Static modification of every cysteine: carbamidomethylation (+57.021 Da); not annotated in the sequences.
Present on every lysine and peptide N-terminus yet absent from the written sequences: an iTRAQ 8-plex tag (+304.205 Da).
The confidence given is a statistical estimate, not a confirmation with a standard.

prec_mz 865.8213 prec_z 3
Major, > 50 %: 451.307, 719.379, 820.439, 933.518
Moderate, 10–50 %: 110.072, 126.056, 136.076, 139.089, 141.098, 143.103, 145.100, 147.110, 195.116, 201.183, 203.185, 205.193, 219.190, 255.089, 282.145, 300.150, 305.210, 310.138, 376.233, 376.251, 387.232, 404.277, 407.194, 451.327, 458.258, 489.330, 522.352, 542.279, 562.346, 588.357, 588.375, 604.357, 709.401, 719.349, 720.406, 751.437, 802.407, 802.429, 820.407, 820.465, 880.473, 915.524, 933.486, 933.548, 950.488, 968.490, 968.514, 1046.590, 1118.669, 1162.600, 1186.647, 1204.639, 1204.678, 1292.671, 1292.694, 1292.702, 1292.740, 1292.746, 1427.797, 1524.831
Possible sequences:
- ALDDTIITGVPTTIEYHK (99%)
PTMs: only the fixed ones
Formula: C103[13C]14H191N27[15N]2O36
Calculated monoisotopic mass: 2594.4417 Da
Error: +0.1 ppm
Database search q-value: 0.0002
Precursor neutral mass: 2594.442 Da
Ions assigned: imm. H (110.072); imm. Y (136.076); intact tag (305.210); b1 (376.251); y1 (451.327); b2 (489.330); internal PTTIE (542.279); y2 (588.375); b3 (604.357); b4 (719.379); y3 (751.437); b5-H2O (802.429); b5 (820.439); y4 (880.473); b6-H2O (915.524); b6 (933.518); b7 (1046.590); b9-H2O (1186.647); b9 (1204.678); y8 (1292.702)
Apparently also in the isolation window: VTGFSDGPPPPSYNNVPPPDPSGIELAK, 4+, precursor 865.21. Ions: y2 (522.352); b3 (562.346); b7 (968.490); y8 (1118.669); b9 (1162.600); y11 (1427.797)

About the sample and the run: Source organism: Arachis hypogaea. Digest: trypsin. The data come from TripleTOF 5600.